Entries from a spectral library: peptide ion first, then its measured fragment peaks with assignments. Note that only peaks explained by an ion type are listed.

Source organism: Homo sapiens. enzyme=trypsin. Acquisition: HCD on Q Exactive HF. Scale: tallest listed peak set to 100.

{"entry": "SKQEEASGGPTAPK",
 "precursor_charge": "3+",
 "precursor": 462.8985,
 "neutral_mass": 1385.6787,
 "mzs": [101.072, 102.056, 117.067, 127.087, 129.103, 130.087, 131.082, 145.061, 145.098, 147.113, 155.081, 159.077, 173.093, 198.125, 201.088, 216.135, 226.155, 230.114, 238.120, 240.098, 244.166, 256.130, 257.155, 258.110, 270.147, 276.661, 315.205, 326.183, 327.169, 344.196, 369.144, 387.153, 416.252, 473.237, 513.306, 570.330, 574.285, 584.268, 602.280, 627.347, 673.316, 714.375],
 "intensities": [14, 32, 4, 9, 100, 12, 4, 4, 11, 25, 16, 4, 12, 4, 5, 17, 20, 9, 4, 5, 89, 4, 31, 9, 4, 4, 15, 5, 5, 5, 4, 4, 14, 5, 24, 15, 10, 4, 10, 34, 5, 28],
 "assignment": ["imm(Q)", "imm(E)", "internal SG-CO", "internal GP-CO", "y1-H2O", "y1-NH3", "internal AS-CO", "internal SG", "internal TA-CO", "y1", "internal GP", "internal AS", "internal TA", "b2-H2O", "internal EA", "b2", "y2-H2O", "internal QE-CO", "internal GPT-H2O", "internal QE-H2O", "y2", "internal GPT", "y5^2+", "internal QE", "internal PTA", "y6-H2O^2+", "y3", "b3-H2O", "b3-NH3", "b3", "internal QEE-H2O", "internal QEE", "y4", "b4", "y5", "y6", "a5", "b5-H2O", "b5", "y7", "b6", "y8"]}
Confidence: 99%